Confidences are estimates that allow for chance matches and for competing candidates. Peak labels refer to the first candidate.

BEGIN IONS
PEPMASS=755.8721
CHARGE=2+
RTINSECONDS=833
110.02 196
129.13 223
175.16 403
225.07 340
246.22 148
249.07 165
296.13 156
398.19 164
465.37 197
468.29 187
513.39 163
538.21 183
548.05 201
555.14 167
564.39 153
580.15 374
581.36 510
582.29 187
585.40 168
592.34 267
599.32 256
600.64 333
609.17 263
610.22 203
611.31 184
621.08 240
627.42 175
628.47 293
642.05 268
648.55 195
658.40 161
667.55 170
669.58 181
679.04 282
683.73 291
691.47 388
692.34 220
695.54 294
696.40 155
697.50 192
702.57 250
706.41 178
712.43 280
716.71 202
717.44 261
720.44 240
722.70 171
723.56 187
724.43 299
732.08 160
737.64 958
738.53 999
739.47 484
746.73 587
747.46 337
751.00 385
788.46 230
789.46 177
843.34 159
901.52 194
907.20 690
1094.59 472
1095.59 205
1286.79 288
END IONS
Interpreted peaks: 175.16 is y1 +R, 580.15 is y6, 717.44 is y7 +H, 788.46 is y8 +A, 901.52 is y9 +L, 1286.79 is y13, 712.43 is y14^2 +H, 225.07 is b2 +SH, 296.13 is b3 +A, 723.56 is b7, 592.34 is b6-H2O, 706.41 is b7-NH3, 746.73 is parent-H2O^2, 110.02 is imm. H
Putative peptide: SHASNILAHSSSSGR - very high, 99%
PTMs: none
Formula: C60H99N23O23
Mass error: +0.8 ppm
Bonds covered: 8 of 14
Protein match: Transmembrane protein (TGME49_311210, S8EUS1)
Residues: 385-399
Taxon: Toxoplasma gondii
Observed mass: 1509.730 Da
Residues whose order the peaks leave open: S4-I6, S10-G14

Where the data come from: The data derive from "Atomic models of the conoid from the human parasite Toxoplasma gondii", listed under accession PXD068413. Source organism: Toxoplasma gondii. Digestion protease: trypsin. The instrument in this experiment was Orbitrap Eclipse. Fragment tolerance: 0.5 m/z.